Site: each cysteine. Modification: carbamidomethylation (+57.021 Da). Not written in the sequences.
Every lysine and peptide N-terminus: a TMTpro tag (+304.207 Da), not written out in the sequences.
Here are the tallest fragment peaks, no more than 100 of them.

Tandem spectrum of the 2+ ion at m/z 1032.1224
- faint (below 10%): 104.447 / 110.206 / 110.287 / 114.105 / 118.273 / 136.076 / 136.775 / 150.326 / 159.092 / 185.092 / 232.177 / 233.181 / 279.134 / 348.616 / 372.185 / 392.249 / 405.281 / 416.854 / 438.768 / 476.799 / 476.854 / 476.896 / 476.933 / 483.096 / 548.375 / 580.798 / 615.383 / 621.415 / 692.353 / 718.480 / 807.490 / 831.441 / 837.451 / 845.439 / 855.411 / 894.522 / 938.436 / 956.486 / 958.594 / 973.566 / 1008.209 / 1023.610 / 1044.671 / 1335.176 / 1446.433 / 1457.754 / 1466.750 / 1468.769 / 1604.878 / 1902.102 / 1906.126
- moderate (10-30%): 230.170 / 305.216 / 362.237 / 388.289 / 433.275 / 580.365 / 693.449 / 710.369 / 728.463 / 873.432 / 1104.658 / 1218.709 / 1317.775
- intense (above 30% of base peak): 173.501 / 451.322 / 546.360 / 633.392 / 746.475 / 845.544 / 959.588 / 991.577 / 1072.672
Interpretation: GALSIVNLPSNLEK
Probability: 0.99
Could also be: -
Molecular formula: C80[13C]14H161N19[15N]4O27 | Mass error: +0.9 ppm | Explained intensity: 65% | Cleavages seen: 13 of 13 | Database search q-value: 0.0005 | Neutral mass: 2062.230 Da | Peptide ends: one end was not made by the enzyme
Fragment annotation: [(991.577, "y6"), (451.322, "y1"), (959.588, "b7"), (1072.672, "b8"), (633.392, "b4"), (845.544, "b6"), (546.360, "b3"), (746.475, "b5"), (433.275, "b2"), (305.216, "cleaved tag"), (580.365, "y2"), (693.449, "y3"), (728.463, "b5-H2O"), (1218.709, "y8"), (1317.775, "y9"), (1104.658, "y7"), (362.237, "b1"), (615.383, "b4-H2O"), (1023.610, "prec-NH3²⁺"), (807.490, "y4"), (718.480, "a5"), (894.522, "y5"), (973.566, "y6-H2O"), (1044.671, "a8"), (405.281, "a2"), (185.092, "internal-PS")]

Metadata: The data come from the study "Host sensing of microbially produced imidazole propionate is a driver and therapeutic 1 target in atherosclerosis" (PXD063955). The specimen is from Mus musculus. The protease used was trypsin. The instrument was Orbitrap Fusion, and the fragmentation method was HCD.